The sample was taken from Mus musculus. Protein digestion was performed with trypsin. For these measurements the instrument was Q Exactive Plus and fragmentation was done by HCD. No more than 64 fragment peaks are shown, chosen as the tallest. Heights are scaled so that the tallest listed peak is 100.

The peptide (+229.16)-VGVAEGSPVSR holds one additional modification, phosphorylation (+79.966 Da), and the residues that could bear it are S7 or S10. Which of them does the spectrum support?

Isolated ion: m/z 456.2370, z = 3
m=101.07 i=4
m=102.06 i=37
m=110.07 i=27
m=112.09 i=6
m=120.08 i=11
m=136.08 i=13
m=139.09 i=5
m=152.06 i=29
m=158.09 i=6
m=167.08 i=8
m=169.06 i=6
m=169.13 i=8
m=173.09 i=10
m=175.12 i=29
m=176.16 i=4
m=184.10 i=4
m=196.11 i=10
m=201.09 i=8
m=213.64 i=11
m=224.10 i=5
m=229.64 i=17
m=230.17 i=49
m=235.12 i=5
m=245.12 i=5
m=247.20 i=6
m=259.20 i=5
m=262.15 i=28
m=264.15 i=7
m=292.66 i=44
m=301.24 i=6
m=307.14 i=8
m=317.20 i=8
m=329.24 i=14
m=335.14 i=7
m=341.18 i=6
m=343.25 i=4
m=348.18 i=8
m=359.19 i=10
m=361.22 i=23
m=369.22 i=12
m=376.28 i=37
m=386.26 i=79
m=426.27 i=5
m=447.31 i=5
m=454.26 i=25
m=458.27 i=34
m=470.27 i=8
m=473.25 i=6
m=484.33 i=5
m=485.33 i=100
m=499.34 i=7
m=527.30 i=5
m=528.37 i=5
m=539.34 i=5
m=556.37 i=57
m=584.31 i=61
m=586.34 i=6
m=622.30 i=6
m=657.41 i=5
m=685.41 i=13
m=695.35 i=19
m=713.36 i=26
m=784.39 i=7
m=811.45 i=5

S7, not S10, is consistent with y2 at 262.15, y3 at 361.22 and y4 at 458.27. Modified at S7: (+229.16)-VGVAEGS(+79.97)PVSR.

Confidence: 99%
Fragment ions:
* 102.06 = Imm-E
* 112.09 = Imm-R-NH3
* 158.09 = y1-NH3
* 173.09 = internal AE-CO
* 175.12 = y1
* 201.09 = internal AE
* 229.64 = y4^2+
* 230.17 = cleaved tag
* 245.12 = y2-NH3
* 262.15 = y2
* 264.15 = y5-H3PO4^2+
* 292.66 = y6-H3PO4^2+
* 301.24 = a1
* 329.24 = b1
* 361.22 = y3
* 386.26 = b2
* 458.27 = y4
* 485.33 = b3
* 527.30 = y5-H3PO4
* 528.37 = a4
* 556.37 = b4
* 584.31 = y6-H3PO4
* 657.41 = a5
* 685.41 = b5
* 713.36 = y7-H3PO4
* 784.39 = y8-H3PO4
* 811.45 = b7-H3PO4